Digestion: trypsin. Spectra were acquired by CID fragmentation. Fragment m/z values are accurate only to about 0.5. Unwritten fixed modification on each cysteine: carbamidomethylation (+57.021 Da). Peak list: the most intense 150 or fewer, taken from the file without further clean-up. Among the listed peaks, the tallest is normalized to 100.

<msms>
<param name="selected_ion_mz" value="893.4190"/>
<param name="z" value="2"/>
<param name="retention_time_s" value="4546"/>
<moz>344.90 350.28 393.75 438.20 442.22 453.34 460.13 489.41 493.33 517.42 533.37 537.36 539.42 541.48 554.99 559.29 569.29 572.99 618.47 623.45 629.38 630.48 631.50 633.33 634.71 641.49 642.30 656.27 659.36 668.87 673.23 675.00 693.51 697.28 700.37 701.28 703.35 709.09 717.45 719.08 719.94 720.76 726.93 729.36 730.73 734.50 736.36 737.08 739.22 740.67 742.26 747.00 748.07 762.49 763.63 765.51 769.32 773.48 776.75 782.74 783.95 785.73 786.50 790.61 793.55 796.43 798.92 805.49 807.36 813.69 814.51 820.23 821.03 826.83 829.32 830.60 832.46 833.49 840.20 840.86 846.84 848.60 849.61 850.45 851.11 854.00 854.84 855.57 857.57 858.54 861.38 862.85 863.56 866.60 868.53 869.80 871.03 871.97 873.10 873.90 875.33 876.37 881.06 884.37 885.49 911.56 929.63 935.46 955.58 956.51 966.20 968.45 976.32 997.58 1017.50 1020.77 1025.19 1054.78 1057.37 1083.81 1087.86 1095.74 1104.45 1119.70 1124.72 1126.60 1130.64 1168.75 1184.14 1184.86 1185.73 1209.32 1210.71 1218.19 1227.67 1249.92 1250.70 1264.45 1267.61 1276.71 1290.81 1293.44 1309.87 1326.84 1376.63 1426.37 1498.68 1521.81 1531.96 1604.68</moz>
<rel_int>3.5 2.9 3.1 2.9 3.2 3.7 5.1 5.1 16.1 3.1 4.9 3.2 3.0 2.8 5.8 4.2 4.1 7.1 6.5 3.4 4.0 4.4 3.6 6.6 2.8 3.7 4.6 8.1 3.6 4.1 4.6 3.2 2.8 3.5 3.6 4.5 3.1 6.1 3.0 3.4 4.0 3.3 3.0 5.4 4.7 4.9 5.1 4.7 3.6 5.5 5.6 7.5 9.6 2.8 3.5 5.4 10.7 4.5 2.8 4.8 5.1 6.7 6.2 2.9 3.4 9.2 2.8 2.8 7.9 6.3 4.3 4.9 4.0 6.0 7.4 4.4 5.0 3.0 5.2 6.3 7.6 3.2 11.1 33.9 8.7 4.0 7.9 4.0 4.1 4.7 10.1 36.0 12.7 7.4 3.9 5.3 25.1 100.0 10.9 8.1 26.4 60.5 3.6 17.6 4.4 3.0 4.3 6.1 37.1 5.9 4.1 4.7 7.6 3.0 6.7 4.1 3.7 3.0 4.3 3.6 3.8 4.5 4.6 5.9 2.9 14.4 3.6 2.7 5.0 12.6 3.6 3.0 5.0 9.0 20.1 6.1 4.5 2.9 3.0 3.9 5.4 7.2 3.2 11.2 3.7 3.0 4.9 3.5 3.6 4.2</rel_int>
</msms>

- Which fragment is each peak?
  493.33,y4
656.27,y5
769.32,y6
955.58,y8
1126.60,y9
1227.67,y10
1326.84,y11
1498.68,y13
460.13,b5
559.29,b6
1017.50,b10
1130.64,b11
442.22,b5-H2O
642.30,b7-H2O
1276.71,b12-NH3
884.37,precursor-H2O++
956.51,y8 13C

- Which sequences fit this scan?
  TDAGDVTK(+43.01)GELYTNMK (confidence 90%)